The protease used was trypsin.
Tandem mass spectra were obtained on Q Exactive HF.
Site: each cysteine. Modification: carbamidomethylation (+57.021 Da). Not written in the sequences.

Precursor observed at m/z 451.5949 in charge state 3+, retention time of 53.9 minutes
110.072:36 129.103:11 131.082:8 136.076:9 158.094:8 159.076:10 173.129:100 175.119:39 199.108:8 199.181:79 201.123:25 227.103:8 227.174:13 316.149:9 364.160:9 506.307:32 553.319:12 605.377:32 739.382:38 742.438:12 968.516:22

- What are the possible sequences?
  LLASPEHVAFLR, 99%

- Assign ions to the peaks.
  y1 175.119; y4 506.307; y5 605.377; y6 742.438; y8 968.516; b2 227.174; y1-NH3 158.094; a2 199.181; int AS-CO 131.082; int AS 159.076; int PE-CO 199.108; int PE 227.103; int PEH 364.160; imm H 110.072

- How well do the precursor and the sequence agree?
  We calculate m/z 451.5943, so the error is +1.2 ppm.

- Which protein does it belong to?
  D-lactate dehydrogenase (cytochrome) (PWF71_09345, A0AAJ5SLU9, Microbacterium maritypicum), residues 204 to 215 (other genes whose proteins hold it: 3).